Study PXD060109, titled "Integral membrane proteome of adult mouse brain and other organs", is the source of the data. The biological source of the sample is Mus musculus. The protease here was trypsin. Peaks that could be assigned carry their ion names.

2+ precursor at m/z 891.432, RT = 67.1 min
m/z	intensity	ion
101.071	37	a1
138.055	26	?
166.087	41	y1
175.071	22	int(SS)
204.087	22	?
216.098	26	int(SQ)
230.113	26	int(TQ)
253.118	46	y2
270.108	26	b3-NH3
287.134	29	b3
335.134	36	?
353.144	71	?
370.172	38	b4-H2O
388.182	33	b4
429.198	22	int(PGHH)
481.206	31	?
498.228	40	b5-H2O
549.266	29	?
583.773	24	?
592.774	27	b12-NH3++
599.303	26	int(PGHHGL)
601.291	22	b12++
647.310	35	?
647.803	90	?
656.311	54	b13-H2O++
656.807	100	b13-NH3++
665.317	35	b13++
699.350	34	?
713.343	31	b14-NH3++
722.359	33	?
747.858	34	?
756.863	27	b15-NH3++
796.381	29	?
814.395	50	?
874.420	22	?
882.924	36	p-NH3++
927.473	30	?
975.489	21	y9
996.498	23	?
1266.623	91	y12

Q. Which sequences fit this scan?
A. {"QGTTQPGHHGLSQISSF": 0.99}

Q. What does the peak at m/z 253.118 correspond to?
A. Ion y2 is the peak at m/z 253.118: the last 2 residues (SF), charge 1+.

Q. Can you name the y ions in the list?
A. y1, y2, y9 and y12.

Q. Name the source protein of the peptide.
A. Lactase/phlorizin hydrolase (Lct, F8VPT3), residues 1915 to 1931.